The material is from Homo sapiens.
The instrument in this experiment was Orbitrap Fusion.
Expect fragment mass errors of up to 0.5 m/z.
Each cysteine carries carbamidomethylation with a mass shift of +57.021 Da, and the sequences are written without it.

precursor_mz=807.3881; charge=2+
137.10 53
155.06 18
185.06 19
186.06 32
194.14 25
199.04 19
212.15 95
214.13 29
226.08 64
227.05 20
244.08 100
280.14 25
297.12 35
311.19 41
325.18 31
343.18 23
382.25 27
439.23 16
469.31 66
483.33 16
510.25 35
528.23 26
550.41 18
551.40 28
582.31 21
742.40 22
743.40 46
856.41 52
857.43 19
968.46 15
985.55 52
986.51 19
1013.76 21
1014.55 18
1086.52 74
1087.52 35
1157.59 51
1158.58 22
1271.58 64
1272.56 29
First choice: ENVNATENCISAVGK(+8.01) (confidence 0.99)
Mods: a heavy SILAC label on K15 | Formula: C58[13C]6H108N18[15N]2O26S | Calculated mass: 1612.7606 Da | Precursor mass error: +0.6 ppm | Intensity explained: 77% | Bond coverage: 13 of 14 | Protein match: Importin-5 (IPO5, O00410) | Location: 964-978 | Taxon: Homo sapiens | Observed mass: 1612.762 Da
Assignments:
- y1, 155.06
- y2, 212.15
- y3, 311.19
- y4, 382.25
- y5, 469.31
- y6, 582.31
- y7, 742.40
- y8, 856.41
- y9, 985.55
- y10, 1086.52
- y11, 1157.59
- y12, 1271.58
- b2, 244.08
- b3, 343.18
- b5, 528.23
- y1-H2O, 137.10
- y2-H2O, 194.14
- y9-NH3, 968.46
- b2-H2O, 226.08
- b3-H2O, 325.18
- b4-H2O, 439.23
- b5-H2O, 510.25
- y8 isotope, 857.43
- y9 isotope, 986.51
- y10 isotope, 1087.52
- y11 isotope, 1158.58
- y12 isotope, 1272.56